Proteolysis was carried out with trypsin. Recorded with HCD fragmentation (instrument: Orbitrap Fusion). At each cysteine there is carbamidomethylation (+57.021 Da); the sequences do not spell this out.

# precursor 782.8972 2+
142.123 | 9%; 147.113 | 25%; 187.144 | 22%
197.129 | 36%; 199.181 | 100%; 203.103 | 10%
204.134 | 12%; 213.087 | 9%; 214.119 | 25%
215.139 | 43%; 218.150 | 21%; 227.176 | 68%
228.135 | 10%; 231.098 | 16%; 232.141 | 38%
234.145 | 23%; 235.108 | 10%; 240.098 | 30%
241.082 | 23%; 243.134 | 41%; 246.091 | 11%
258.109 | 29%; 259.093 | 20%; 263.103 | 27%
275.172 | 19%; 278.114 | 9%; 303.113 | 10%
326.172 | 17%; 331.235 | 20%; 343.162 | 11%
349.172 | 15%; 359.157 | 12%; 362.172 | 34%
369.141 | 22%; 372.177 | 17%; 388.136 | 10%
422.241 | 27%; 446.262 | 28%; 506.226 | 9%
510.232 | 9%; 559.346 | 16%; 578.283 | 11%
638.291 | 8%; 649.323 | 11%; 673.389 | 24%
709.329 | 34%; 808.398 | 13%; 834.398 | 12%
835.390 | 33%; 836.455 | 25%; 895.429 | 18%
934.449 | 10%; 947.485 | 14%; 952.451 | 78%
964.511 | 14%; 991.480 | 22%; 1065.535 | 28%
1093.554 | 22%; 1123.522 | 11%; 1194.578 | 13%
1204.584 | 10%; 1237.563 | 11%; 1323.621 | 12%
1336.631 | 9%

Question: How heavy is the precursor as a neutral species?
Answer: 1563.780 Da, i.e. (m/z − 1.00728) × 2.

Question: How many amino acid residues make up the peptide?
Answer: The peptide has 13 residues.

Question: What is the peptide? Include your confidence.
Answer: {"LTEQEQYNLDLAK": 0.99}

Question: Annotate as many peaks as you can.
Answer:
147.113	y1
218.150	y2
331.235	y3
446.262	y4
559.346	y5
673.389	y6
836.455	y7
964.511	y8
1093.554	y9
215.139	b2
947.485	y8-NH3
1204.584	y10-NH3
197.129	b2-H2O
326.172	b3-H2O
187.144	a2
343.162	int. NLD
359.157	int. TEQ
506.226	int. YNLD

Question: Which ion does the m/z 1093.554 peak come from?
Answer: m/z 1093.554 is assigned as y9, that is, the last 9 residues (EQYNLDLAK), charge 1+.

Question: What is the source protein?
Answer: Lipoprotein (HMPREF0397_0449, D5RB64), residues 82 to 94.

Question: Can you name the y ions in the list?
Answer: y1, y2, y3, y4, y5, y6, y7, y8 and y9.

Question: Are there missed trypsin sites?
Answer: No missed sites.